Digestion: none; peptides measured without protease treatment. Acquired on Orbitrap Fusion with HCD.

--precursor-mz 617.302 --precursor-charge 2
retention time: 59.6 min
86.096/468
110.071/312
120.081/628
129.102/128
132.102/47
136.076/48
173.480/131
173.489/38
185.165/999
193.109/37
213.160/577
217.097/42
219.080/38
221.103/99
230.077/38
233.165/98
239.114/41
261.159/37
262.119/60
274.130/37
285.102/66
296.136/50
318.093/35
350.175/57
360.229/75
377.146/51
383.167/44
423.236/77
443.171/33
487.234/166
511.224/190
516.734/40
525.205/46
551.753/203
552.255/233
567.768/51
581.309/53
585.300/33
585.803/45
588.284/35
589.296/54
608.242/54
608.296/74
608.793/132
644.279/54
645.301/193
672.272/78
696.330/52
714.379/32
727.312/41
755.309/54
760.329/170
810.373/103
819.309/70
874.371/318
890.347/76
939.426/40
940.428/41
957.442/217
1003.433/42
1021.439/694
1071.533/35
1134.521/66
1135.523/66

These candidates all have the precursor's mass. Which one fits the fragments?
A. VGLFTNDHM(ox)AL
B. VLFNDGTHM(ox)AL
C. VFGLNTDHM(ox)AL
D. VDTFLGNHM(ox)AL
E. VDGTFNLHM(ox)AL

B; VLFNDGTHM(ox)AL. b and y ions that find a matching peak: 6 for A, 15 for B, 6 for C, 6 for D and 6 for E.

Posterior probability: 0.99
Peak identities: 185.165 a2, 1021.439 y9, 120.081 immonium F, 213.160 b2, 86.096 immonium L/I, 874.371 y8, 110.071 immonium H, 552.255 b10 2+ 13C, 957.442 y9-CH4SO, 551.753 b10 2+, 645.301 y6, 511.224 y9 2+, 760.329 y7, 487.234 y4, 608.793 p-NH3 2+, 810.373 y8-CH4SO, 221.103 internal TH-H2O, 233.165 internal LF-CO, 423.236 y4-CH4SO, 360.229 b3, 608.296 p-H2O 2+, 285.102 internal HM(ox), 1135.523 y10 13C, 1134.521 y10, 262.119 internal FN, 350.175 y3, 589.296 b5, 696.330 y7-CH4SO, 567.768 y10 2+, 377.146 internal FND, 296.136 internal GTH, 132.102 y1, 585.803 p-CH4SO 2+ 13C, 1003.433 y9-H2O, 239.114 internal TH, 219.080 internal M(ox)A, 230.077 internal ND, 261.159 internal LF, 588.284 y5, 443.171 internal GTHM(ox), 585.300 p-CH4SO 2+